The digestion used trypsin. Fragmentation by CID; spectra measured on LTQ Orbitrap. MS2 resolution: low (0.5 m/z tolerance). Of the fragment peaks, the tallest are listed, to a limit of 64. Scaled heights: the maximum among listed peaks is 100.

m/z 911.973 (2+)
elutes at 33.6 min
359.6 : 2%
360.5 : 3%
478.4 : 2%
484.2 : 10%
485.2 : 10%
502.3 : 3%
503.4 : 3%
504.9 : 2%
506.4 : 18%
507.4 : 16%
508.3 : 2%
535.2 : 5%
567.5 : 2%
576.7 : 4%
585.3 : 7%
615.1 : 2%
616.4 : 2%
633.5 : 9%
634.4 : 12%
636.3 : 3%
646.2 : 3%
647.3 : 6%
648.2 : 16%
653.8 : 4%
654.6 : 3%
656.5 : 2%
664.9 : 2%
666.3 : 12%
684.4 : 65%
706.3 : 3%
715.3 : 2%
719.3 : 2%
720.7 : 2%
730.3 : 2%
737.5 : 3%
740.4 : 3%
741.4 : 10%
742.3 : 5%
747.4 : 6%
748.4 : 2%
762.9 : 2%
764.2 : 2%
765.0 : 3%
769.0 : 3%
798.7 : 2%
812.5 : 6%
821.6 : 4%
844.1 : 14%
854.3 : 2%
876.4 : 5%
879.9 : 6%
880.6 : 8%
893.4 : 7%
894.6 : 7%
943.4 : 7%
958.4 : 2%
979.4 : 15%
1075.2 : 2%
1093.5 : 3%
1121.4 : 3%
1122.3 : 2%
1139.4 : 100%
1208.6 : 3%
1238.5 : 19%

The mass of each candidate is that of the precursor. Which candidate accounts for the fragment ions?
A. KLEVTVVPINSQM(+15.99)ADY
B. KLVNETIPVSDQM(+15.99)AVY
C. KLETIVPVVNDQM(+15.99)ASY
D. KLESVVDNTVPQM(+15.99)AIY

C, peptide KLETIVPVVNDQM(+15.99)ASY. b and y ion matches: 8 for A, 3 for B, 14 for C and 3 for D.

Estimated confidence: 0.99
Explained peaks: {"b5": 585.3, "y5": 615.1, "a6": 656.5, "b6-H2O": 666.3, "b6": 684.4, "y6": 730.3, "y7": 844.1, "b8": 880.6, "y8": 943.4, "b9": 979.4, "b10": 1093.5, "y10-H2O": 1121.4, "y10-H2O isotope": 1122.3, "y10": 1139.4, "b11": 1208.6, "y11": 1238.5}